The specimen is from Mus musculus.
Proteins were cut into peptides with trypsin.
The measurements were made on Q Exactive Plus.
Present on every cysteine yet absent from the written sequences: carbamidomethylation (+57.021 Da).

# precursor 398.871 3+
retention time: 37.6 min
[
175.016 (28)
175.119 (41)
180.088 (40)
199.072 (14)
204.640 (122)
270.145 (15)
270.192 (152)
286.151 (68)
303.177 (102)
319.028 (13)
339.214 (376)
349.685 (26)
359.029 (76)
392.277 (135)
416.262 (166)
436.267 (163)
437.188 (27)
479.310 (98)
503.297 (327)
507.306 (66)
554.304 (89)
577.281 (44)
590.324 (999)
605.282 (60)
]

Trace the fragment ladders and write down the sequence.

For precursor m/z 398.871 and charge 3+: neutral mass 1193.591 Da.

The y-ion series, read from the C-terminus, with a start of 19.018 (water plus a proton):
y1 175.119: +156.101 = R
y2 303.177: +128.058 = Q
y3 416.262: +113.085 = L/I
y4 503.297: +87.035 = S
y5 590.324: +87.027 = S
Spacing between the final y ion and MH+: 604.27 = a gap (residues unknown)

b series, read from the N-terminus, starting from a proton (1.007):
b2 270.192: +269.185 = a gap, perhaps L/I + R
b3 437.188: +166.996 = S(+79.97)
b5 605.282: +168.094 = a gap, perhaps A + P

That gives [269.185]S(ph)[168.094]SSLQR; these steps do not settle the rest. Any L could be I.

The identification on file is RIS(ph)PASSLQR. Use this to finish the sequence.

RI weighs 269.185, for the gap of 269.185.
PA weighs 168.090, for the gap of 168.094.
The peptide's calculated mass is 1193.592 Da.

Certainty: near certain
Fragment matches:
175.119 → y1
270.192 → b2
286.151 → y2-NH3
303.177 → y2
339.214 → b3-H3PO4
416.262 → y3
436.267 → b4-H3PO4
437.188 → b3
503.297 → y4
507.306 → b5-H3PO4
590.324 → y5
605.282 → b5